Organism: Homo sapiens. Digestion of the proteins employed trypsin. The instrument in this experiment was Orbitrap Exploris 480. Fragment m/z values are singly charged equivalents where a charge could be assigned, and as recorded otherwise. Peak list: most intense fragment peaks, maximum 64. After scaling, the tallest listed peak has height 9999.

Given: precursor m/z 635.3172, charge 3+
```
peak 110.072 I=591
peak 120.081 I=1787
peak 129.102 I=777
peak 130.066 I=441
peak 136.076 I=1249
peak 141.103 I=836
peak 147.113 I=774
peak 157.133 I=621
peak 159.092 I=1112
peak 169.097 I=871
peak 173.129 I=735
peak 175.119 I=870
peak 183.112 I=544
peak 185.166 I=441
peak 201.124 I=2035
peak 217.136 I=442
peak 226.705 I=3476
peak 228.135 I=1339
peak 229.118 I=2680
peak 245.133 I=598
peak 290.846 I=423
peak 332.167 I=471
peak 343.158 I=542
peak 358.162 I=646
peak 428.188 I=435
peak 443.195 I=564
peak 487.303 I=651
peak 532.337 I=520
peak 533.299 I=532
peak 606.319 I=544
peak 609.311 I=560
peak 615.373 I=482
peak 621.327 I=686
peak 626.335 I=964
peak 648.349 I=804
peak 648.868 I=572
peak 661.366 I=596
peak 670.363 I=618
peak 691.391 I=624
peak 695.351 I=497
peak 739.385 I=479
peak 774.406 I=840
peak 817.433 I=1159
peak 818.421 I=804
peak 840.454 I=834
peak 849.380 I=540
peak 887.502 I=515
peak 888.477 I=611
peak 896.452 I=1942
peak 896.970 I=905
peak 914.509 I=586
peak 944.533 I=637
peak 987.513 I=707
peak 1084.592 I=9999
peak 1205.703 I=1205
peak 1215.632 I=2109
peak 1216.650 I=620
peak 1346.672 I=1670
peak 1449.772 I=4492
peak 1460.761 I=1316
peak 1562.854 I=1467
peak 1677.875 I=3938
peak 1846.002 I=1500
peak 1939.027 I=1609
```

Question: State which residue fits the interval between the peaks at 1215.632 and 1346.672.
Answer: Gap: 131.040 | Match: methionine (M) | Residue mass: 131.040

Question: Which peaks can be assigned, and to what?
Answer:
m/z 175.119: y1
m/z 670.363: y6
m/z 817.433: y7
m/z 1084.592: y10
m/z 1215.632: y11
m/z 1346.672: y12
m/z 229.118: b2
m/z 358.162: b3
m/z 201.124: a2
m/z 332.167: internal SLM
m/z 110.072: imm H
m/z 120.081: imm F

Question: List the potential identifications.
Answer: VEESLMMPAVFHTVASR
Certainty: almost certain, 99%

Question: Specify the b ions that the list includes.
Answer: b2 and b3.